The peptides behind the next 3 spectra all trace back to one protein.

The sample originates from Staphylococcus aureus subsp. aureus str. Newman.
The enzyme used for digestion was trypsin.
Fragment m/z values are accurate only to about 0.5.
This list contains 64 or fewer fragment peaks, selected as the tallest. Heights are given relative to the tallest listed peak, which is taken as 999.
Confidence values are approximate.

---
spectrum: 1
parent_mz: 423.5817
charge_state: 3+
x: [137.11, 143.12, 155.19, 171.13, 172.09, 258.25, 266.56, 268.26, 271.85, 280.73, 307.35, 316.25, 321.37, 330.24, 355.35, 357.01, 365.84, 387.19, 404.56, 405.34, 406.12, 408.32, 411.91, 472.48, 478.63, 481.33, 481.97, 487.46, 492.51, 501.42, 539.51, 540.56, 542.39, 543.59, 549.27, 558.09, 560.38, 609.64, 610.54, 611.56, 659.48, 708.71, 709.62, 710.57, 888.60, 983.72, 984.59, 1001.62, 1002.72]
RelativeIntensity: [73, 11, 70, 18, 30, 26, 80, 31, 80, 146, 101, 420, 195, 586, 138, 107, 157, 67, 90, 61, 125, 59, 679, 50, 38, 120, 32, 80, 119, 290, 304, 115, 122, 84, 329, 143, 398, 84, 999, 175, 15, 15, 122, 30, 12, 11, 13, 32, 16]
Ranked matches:
1. GNK(+8)DHVASALIK(+8) | 0.99
Annotation:
y2: 268.26
y5: 539.51
y6: 610.54
y7: 709.62
y7++: 355.35
y9++: 481.33
b2: 172.09
b5: 560.38
b5++: 280.73
b6: 659.48
b6++: 330.24
b7++: 365.84
b9: 888.60
b10: 1001.62
b10++: 501.42
b11++: 558.09
y1-H2O: 137.11
y9-H2O++: 472.48
b5-H2O: 542.39
b7-H2O++: 357.01
b10-H2O++: 492.51
b6-H2O++ or y9+++: 321.37
y10++ or b11-H2O++: 549.27
y5 iso1: 540.56
y6 iso1: 611.56
y7 iso1: 710.57
b10 iso1: 1002.72

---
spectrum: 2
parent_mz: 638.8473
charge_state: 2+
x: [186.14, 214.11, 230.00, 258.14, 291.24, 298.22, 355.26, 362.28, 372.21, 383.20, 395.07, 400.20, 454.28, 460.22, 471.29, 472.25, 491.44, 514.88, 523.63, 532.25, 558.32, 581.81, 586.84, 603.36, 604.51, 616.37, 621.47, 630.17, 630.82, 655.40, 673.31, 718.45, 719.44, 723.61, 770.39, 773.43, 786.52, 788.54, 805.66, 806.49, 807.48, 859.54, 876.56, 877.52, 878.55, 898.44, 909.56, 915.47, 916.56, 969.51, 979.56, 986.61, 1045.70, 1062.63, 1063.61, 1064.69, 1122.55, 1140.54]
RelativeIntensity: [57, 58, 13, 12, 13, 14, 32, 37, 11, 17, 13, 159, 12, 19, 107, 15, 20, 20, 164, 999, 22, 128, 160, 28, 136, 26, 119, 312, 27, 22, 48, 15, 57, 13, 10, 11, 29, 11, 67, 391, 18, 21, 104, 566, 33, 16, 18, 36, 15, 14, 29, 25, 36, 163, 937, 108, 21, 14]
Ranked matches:
1. NVWASDIEAK(+8)K(+8) | 0.99
Annotation:
y2: 291.24
y3: 362.28
y4: 491.44
y5: 604.51
y6: 719.44
y7: 806.49
y8: 877.52
y9: 1063.61
y9++: 532.25
y10++: 581.81
b2: 214.11
b3: 400.20
b4: 471.29
b5: 558.32
b6: 673.31
b7: 786.52
b8: 915.47
b9: 986.61
b10: 1122.55
y8-H2O: 859.54
y9-H2O: 1045.70
b3-NH3: 383.20
b6-H2O: 655.40
a2: 186.14
p-H2O++: 630.17
b4 iso1: 472.25
y7 iso1: 807.48
y8 iso1: 878.55
b8 iso1: 916.56
y9 iso1: 1064.69

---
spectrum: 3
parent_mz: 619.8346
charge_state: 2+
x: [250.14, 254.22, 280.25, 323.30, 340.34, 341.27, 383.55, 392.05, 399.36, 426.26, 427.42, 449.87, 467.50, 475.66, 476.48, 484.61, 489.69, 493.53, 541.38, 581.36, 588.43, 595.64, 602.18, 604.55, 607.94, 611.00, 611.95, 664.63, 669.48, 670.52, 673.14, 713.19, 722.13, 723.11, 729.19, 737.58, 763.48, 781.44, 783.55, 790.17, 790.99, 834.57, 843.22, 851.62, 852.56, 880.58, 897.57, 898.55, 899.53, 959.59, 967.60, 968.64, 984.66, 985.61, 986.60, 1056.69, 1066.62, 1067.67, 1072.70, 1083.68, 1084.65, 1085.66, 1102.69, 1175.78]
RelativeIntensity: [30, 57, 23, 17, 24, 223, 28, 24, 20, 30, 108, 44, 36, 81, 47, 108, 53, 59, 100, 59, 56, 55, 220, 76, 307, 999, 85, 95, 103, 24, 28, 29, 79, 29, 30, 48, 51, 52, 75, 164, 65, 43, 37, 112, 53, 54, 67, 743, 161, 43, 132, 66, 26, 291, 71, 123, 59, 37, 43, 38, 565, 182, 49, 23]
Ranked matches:
1. R(+10)LFNQNDSVK(+8) | 0.99
Annotation:
y2: 254.22
y3: 341.27
y8: 959.59
y9: 1072.70
b2: 280.25
b3: 427.42
b4: 541.38
b5: 669.48
b6: 783.55
b7: 898.55
b8: 985.61
b9: 1084.65
y3-H2O: 323.30
b7-H2O: 880.58
b8-H2O: 967.60
b9-H2O: 1066.62
a3: 399.36
a9: 1056.69
p-H2O++: 611.00
b5 iso1: 670.52
b7 iso1: 899.53
b8 iso1: 986.60
b9 iso1: 1085.66

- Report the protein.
  5-methyltetrahydropteroyltriglutamate--homocysteine methyltransferase (metE, A6QE38).

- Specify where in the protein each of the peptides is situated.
  GNKDHVASALIK (101-112), NVWASDIEAKK (290-300), RLFNQNDSVK (356-365).

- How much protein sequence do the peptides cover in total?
  A total of 33 of 742 residues (4%).